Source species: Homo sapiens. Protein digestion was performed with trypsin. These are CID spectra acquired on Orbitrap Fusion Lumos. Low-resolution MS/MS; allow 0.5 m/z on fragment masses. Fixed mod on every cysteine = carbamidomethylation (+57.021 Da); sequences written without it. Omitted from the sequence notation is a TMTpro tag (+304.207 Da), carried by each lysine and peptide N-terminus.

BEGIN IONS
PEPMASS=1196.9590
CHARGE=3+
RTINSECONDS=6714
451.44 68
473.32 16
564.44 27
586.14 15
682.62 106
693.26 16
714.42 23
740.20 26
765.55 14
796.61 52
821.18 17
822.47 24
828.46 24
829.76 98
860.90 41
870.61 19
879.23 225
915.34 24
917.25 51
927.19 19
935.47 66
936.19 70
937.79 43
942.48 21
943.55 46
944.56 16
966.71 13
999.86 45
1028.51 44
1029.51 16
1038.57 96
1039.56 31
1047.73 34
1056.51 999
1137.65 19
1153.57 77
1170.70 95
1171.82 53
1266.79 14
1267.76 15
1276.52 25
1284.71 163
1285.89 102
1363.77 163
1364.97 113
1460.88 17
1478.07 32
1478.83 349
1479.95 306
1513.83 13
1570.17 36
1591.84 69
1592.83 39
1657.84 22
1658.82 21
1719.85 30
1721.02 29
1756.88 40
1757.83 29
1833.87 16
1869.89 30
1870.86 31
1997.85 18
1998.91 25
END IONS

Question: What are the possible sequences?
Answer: PGSSYFNLNPFEVLQIDPEVTDEEIK (confidence 0.99)

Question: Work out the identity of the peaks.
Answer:
y1: 451.44
y2: 564.44
y4: 822.47
y6: 1038.57
y7: 1137.65
y9: 1363.77
y9^2+: 682.62
y10: 1478.83
y11: 1591.84
y12: 1719.85
y13^2+: 917.25
b6: 943.55
b8: 1170.70
b9: 1284.71
b12: 1657.84
b12^2+: 829.76
b13: 1756.88
b13^2+: 879.23
b14: 1869.89
b14^2+: 935.47
b15^2+: 999.86
b16^2+: 1056.51
b20^2+: 1276.52
b6 13C: 944.56
b8 13C: 1171.82
b9 13C: 1285.89
y9 13C: 1364.97
y10 13C: 1479.95
y11 13C: 1592.83
b12 13C: 1658.82
y12 13C: 1721.02
b13 13C: 1757.83
b14 13C: 1870.86

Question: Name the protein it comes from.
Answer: DnaJ homolog subfamily C member 8 (DNAJC8, O75937), residues 49 to 74.

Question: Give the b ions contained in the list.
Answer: b6, b8, b9, b12, b13, b14, b15, b16 and b20.

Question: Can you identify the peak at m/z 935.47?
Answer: m/z 935.47 corresponds to b14^2+, i.e. the first 14 residues (PGSSYFNLNPFEVL), charge 2+.